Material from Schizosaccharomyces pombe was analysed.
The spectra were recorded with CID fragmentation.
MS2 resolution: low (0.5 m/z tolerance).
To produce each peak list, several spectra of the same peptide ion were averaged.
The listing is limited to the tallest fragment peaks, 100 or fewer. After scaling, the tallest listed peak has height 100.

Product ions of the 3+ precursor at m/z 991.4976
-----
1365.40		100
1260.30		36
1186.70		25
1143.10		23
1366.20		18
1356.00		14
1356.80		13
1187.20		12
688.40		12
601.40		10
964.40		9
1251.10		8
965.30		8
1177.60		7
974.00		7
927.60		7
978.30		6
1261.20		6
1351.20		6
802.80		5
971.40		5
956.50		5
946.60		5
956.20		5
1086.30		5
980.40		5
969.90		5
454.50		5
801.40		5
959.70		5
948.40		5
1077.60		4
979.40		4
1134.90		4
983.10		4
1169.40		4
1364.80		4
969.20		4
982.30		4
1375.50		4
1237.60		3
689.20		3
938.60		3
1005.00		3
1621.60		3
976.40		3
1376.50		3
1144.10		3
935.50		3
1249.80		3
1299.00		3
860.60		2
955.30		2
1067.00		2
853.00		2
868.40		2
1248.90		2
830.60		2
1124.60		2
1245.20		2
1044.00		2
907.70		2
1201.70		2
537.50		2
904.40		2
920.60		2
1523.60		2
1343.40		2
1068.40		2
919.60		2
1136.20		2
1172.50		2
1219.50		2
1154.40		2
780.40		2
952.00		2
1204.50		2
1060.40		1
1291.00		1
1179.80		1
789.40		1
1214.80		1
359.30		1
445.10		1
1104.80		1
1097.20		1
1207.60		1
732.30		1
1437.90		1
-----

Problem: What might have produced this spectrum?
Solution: KGGPFTEITESDIFVNC[Carbamidomethyl]IYLSM[Oxidation]PIPK [99%]

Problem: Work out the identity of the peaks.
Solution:
601.40 → y5
688.40 → y6 or b13^2+
801.40 → y7
830.60 → b8
868.40 → b16^2+
964.40 → y8
1005.00 → b18^2+
1077.60 → y9
1143.10 → b20^2+
1186.70 → b21^2+
1237.60 → y10
1251.10 → b22-18^2+
1260.30 → b22^2+
1356.00 → b24-18^2+
1365.40 → b24^2+
1375.50 → b13
1376.50 → b13 isotope

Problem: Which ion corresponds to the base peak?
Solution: The peak at m/z 1365.40 is assigned to b24^2+, which represents the first 24 residues (KGGPFTEITESDIFVNCIYLSMPI), charge 2+.